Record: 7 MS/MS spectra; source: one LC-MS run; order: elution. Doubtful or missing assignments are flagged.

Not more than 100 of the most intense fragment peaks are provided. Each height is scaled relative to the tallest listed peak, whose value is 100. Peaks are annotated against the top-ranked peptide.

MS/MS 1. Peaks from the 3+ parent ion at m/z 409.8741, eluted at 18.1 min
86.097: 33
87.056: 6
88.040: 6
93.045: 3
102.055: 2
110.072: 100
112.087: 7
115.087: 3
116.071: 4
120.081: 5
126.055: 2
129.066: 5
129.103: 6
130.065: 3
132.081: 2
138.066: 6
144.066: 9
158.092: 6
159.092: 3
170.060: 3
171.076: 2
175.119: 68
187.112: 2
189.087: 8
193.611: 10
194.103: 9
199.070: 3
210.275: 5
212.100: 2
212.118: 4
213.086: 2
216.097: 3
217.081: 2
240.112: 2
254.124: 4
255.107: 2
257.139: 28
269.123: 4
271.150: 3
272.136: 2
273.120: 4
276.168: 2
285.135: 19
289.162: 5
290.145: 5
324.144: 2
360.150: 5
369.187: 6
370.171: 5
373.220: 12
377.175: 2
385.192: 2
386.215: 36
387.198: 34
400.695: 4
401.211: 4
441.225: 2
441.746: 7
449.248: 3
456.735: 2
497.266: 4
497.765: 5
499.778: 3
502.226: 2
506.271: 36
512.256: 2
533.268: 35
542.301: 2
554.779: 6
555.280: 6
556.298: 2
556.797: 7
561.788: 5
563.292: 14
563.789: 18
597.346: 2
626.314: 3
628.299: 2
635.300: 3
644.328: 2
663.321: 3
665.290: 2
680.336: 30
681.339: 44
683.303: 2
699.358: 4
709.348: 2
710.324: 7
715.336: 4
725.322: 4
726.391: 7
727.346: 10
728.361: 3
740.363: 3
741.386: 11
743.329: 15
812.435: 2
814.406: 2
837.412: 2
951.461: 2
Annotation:
175.119	y1 +R
289.162	y2 +N
386.215	y3 +P
193.611	y3²⁺
542.301	y5 +GV
726.391	y7 +PS
441.746	y8²⁺ +R
506.271	y9²⁺ +E
556.797	y10²⁺ +T
217.081	b2 +DT
502.226	b4 +ER
743.329	b7 +PSG
158.092	y1-NH3
271.150	y2-H2O
272.136	y2-NH3
369.187	y3-NH3
497.266	y9-H2O²⁺
199.070	b2-H2O
725.322	b7-H2O
88.040	a1
189.087	a2
715.336	a7
387.198	int(TER)
87.056	imm N
102.055	imm E
112.087	imm R-NH3
497.765	y9-H2O²⁺ M+1
Call: DTERPSGVPNR - 0.75; or anything else - 0.25

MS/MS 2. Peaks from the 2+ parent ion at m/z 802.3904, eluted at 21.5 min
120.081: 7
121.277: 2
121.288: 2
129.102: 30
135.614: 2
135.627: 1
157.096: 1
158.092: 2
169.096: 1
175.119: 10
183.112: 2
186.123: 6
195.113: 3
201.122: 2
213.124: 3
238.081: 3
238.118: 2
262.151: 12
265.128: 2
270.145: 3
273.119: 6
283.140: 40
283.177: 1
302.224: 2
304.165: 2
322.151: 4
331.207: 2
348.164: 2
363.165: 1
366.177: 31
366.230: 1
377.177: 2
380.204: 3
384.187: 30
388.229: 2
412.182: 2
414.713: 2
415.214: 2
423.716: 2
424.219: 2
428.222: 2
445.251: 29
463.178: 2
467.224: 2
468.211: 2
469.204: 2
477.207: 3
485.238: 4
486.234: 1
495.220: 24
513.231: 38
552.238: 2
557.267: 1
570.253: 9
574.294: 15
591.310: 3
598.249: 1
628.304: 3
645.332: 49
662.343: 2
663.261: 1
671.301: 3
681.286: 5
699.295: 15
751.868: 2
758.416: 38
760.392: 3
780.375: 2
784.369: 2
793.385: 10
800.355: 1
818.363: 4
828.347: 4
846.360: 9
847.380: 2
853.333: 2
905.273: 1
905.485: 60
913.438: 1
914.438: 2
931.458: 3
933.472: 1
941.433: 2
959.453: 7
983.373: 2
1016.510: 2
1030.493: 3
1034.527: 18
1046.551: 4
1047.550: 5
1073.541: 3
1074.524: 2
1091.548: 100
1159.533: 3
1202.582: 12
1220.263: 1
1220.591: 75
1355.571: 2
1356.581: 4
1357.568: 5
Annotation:
175.119	y1 +R
331.207	y3 +GV
388.229	y4 +G
445.251	y5 +G
574.294	y6 +E
645.332	y7 +A
758.416	y8 +I
905.485	y9 +F
1034.527	y10 +E
1091.548	y11 +G
1220.591	y12 +E
751.868	y15²⁺ +D[-18.0106]GK
384.187	b4
513.231	b5 +E
570.253	b6 +G
699.295	b7 +E
846.360	b8 +F
959.453	b9 +I
1030.493	b10 +A
1159.533	b11 +E
158.092	y1-NH3
428.222	y5-NH3
557.267	y6-NH3
628.304	y7-NH3
1016.510	y10-H2O
1073.541	y11-H2O
1074.524	y11-NH3
1202.582	y12-H2O
238.081	b3-H2O
366.177	b4-H2O
495.220	b5-H2O
552.238	b6-H2O
681.286	b7-H2O
828.347	b8-H2O
941.433	b9-H2O
485.238	a5
671.301	a7
818.363	a8
931.458	a9
793.385	precursor-H2O²⁺
129.102	int(GV-CO)
157.096	int(GV)
186.123	int(GK)
283.140	int(D[-18.0106]GK)
412.182	int(D[-18.0106]GKE)
120.081	imm F
Call: TD[-18.0106]GKEGEFIAEGGGVR - 0.80; or T[-18.0106]DGKEGEFIAEGGGVR - 0.05
These differ only in where the modification sits.

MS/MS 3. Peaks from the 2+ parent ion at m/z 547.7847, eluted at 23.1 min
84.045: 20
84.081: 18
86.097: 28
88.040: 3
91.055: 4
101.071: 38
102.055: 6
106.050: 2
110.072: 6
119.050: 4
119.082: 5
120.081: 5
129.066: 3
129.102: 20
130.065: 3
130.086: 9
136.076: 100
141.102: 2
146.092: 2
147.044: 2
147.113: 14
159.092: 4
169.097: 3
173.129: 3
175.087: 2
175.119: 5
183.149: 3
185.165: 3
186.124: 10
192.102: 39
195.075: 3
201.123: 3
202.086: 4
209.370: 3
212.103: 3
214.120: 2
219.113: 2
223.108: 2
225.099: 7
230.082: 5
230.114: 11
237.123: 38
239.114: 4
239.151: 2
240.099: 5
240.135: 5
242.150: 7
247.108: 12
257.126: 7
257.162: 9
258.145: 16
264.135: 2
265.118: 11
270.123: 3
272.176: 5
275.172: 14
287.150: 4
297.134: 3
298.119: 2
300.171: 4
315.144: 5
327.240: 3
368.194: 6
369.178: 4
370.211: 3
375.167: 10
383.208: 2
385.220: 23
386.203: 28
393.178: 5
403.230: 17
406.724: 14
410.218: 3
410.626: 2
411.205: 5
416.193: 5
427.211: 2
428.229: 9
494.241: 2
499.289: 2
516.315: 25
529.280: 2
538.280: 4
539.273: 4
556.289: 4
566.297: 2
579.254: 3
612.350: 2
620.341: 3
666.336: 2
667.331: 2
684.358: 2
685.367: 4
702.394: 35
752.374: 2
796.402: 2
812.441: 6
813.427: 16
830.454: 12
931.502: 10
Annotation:
147.113	y1 +K
275.172	y2 +Q
403.230	y3 +Q
516.315	y4 +I
702.394	y5 +W
830.454	y6 +Q
931.502	y7 +T
265.118	b2 +YT
393.178	b3 +Q
579.254	b4 +W
129.102	y1-H2O
130.086	y1-NH3
257.162	y2-H2O
258.145	y2-NH3
385.220	y3-H2O
386.203	y3-NH3
499.289	y4-NH3
685.367	y5-NH3
813.427	y6-NH3
247.108	b2-H2O
375.167	b3-H2O
237.123	a2
539.273	precursor-NH3²⁺
212.103	int(TQ-H2O)
230.114	int(TQ)
242.150	int(IQ)
257.126	int(QQ)
272.176	int(WI-CO)
287.150	int(QW-CO)
300.171	int(WI)
315.144	int(QW)
370.211	int(IQQ)
416.193	int(TQW)
428.229	int(QWI)
529.280	int(TQWI)
556.289	int(QWIQ)
84.045	imm Q-NH3
84.081	imm K-NH3
86.097	imm L/I
101.071	imm Q
136.076	imm Y
159.092	imm W
Call: YTQWIQQK - 0.99

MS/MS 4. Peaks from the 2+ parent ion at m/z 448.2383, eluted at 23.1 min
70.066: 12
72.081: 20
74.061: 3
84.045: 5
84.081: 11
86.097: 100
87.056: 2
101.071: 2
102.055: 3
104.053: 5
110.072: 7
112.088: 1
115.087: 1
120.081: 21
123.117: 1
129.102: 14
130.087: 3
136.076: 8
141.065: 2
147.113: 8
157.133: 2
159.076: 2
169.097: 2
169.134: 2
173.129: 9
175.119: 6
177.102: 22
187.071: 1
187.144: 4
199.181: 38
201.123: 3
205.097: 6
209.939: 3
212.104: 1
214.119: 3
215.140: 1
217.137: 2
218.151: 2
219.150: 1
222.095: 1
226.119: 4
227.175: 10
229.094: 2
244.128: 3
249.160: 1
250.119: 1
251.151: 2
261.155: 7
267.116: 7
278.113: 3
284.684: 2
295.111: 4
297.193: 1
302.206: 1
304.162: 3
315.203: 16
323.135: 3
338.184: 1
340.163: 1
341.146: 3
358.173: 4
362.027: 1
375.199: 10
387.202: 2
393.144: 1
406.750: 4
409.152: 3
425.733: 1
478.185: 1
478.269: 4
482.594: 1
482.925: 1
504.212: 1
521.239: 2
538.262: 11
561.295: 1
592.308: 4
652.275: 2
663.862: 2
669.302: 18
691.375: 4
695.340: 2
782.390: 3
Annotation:
147.113	y1 +K
218.151	y2 +A
315.203	y3 +P
478.269	y4 +Y
592.308	y5 +N
691.375	y6 +V
205.097	b2 +GF
304.162	b3 +V
129.102	y1-H2O
130.087	y1-NH3
201.123	y2-NH3
297.193	y3-H2O
177.102	a2
70.066	imm P
72.081	imm V
84.081	imm K-NH3
87.056	imm N
120.081	imm F
136.076	imm Y
Call: GFVNYPAK - 0.90

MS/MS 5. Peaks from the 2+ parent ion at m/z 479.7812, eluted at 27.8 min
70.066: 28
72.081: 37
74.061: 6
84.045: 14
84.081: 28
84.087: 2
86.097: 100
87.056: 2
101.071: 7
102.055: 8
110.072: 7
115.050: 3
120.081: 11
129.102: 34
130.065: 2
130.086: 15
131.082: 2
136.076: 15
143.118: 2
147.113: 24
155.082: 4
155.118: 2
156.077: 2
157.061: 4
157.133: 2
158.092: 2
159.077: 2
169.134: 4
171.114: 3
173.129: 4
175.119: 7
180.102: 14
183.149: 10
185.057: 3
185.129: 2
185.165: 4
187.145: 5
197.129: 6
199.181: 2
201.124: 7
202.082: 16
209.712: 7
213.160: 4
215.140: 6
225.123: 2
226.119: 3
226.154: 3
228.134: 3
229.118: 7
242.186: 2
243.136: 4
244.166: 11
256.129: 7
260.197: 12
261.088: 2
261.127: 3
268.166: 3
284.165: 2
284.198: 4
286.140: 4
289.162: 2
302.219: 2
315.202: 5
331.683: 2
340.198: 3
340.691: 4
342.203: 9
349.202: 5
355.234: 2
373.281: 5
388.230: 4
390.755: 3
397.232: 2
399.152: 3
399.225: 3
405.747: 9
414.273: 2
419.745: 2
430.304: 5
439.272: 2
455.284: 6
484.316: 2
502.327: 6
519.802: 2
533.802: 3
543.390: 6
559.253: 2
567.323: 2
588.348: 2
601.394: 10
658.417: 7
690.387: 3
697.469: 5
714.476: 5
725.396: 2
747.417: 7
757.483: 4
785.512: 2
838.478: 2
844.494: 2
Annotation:
147.113	y1 +K
260.197	y2 +I
373.281	y3 +L
430.304	y4 +G
543.390	y5 +I
658.417	y6 +D
757.483	y7 +V
202.082	b2 +SN
129.102	y1-H2O
130.086	y1-NH3
242.186	y2-H2O
185.057	b2-NH3
399.152	b4-NH3
284.198	int(IGL)
286.140	int(DIG)
399.225	int(DIGL)
72.081	imm V
84.081	imm K-NH3
86.097	imm L/I
87.056	imm N
Call: SNVDIGLIK - 0.99

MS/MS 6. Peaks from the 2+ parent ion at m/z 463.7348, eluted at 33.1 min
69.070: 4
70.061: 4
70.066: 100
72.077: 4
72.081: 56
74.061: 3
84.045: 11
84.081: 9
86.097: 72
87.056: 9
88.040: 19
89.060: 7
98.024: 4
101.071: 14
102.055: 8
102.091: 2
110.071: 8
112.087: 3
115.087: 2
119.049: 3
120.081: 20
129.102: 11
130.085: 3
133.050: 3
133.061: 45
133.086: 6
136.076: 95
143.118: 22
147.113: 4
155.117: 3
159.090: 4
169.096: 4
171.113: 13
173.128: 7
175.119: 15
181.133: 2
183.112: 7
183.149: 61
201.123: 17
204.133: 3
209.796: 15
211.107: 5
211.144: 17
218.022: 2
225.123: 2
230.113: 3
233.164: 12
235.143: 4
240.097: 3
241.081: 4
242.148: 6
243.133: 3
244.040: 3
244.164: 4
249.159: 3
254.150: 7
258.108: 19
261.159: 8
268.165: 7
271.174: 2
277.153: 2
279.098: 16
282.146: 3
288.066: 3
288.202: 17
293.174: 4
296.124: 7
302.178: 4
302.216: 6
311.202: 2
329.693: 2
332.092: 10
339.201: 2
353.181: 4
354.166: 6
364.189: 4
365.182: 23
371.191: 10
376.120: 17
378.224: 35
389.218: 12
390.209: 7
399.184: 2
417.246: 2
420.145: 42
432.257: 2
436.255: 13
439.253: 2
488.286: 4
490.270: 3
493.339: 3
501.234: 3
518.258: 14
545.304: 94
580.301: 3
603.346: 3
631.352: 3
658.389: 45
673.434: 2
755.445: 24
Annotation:
133.061	y1 +N
296.124	y2 +Y
261.159	b2 +FL
389.218	b3 +Q
518.258	b4 +E
279.098	y2-NH3
501.234	b4-NH3
233.164	a2
353.181	int(LQE-H2O)
371.191	int(LQE)
84.045	imm E-H2O
86.097	imm L/I
87.056	imm N
101.071	imm Q
102.055	imm E
120.081	imm F
136.076	imm Y
Call: FLQEIYN - 0.35; or anything else - 0.65

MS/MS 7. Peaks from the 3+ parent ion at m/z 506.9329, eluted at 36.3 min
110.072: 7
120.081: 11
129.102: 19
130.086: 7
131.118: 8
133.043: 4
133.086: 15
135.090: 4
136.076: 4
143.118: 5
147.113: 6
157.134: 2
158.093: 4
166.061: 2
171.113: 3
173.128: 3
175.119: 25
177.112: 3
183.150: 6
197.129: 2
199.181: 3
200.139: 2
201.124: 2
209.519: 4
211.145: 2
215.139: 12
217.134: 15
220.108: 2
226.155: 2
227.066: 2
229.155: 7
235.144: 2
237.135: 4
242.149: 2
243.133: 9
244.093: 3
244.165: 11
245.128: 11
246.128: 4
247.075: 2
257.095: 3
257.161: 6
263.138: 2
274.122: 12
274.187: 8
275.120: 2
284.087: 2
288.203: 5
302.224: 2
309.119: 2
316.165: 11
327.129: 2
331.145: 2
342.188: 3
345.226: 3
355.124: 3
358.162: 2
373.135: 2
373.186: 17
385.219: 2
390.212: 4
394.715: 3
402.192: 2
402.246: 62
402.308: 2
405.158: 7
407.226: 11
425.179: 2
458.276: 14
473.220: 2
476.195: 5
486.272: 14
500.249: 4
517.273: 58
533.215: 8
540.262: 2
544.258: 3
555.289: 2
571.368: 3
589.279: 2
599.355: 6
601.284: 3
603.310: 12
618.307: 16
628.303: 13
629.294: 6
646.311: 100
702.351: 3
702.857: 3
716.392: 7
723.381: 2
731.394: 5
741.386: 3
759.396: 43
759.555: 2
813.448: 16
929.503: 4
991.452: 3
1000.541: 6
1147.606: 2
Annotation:
175.119	y1 +R
274.187	y2 +V
345.226	y3 +A
402.246	y4 +G
517.273	y5 +N[+0.9840]
929.503	y9
1000.541	y10 +A
1147.606	y11 +F
702.857	y13²⁺ +C[+57.0215]P
274.122	b2 +IC[+57.0215]
589.279	b5 +PFA
158.093	y1-NH3
257.161	y2-NH3
385.219	y4-NH3
500.249	y5-NH3
629.294	y6-NH3
246.128	a2
759.396	precursor²⁺
143.118	int(GI-CO)
171.113	int(GI)
215.139	int(LE-CO)
217.134	int(PF-CO)
242.149	int(AGI)
243.133	int(LE)
244.093	int(N[+0.9840]GA)
245.128	int(PF)
316.165	int(PFA)
358.162	int(LEN[+0.9840])
373.135	int(EN[+0.9840]GA)
373.186	int(PFAG)
405.158	int(C[+57.0215]PF)
476.195	int(C[+57.0215]PFA)
486.272	int(PFAGI)
599.355	int(PFAGIL)
120.081	imm F
133.043	imm C(cam)
Call: IC[+57.0215]PFAGILEN[+0.9840]GAVR as its M+1 isotope - 0.90

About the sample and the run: Species sampled: Ursus arctos arctos. Experimental condition: material: blood plasma (EDTA); extract: 50K MWCO filter permeate. Digest: trypsin. Recorded with HCD fragmentation (instrument: Q Exactive HF).